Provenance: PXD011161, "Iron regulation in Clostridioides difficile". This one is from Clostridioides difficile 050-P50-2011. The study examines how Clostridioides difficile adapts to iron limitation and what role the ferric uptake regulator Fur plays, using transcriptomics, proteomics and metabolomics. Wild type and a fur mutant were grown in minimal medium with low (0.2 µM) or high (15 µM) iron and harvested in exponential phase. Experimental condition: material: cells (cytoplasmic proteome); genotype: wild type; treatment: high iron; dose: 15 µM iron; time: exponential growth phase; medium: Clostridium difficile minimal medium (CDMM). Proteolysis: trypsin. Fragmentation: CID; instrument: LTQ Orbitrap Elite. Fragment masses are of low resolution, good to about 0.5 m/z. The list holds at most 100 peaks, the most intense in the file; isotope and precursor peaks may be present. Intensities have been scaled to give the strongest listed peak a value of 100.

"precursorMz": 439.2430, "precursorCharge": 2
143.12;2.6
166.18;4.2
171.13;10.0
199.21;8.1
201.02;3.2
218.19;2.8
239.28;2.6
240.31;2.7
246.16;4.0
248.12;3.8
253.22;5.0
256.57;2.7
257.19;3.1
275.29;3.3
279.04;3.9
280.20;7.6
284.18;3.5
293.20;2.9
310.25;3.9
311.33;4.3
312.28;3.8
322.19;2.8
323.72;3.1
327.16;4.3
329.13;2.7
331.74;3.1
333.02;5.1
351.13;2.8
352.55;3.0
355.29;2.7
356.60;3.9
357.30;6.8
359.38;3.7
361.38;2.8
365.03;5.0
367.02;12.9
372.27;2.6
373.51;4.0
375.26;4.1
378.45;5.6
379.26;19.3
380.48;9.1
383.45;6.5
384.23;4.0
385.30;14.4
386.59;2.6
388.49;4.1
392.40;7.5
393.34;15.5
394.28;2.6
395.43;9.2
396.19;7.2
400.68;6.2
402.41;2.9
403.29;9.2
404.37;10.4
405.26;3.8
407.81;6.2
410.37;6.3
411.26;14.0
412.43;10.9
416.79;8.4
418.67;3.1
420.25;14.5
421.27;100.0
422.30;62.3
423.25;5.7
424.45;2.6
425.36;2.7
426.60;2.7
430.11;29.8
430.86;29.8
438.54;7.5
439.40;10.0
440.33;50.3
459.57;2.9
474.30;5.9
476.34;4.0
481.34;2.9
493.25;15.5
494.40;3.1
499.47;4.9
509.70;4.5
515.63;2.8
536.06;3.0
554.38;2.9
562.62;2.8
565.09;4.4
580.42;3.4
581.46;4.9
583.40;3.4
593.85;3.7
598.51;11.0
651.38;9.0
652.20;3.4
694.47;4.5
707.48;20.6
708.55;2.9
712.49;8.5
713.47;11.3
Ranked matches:
1. AVTINVNF 0.98
Modifications: none | Formula: C40H64N10O12 | Calculated mass: 876.4705 Da | Error: +1.1 ppm | Intensity explained: 16% | Protein's organism: Clostridioides difficile | Residues whose order the peaks leave open: A1-V2, T3-I4
Fragment ions: 166.18: y1 | 280.20: y2 | 379.26: y3 | 493.25: y4 | 707.48: y6 | 171.13: b2 | 385.30: b4 | 598.51: b6 | 712.49: b7 | 481.34: b5-H2O | 580.42: b6-H2O | 694.47: b7-H2O | 494.40: y4+i | 708.55: y6+i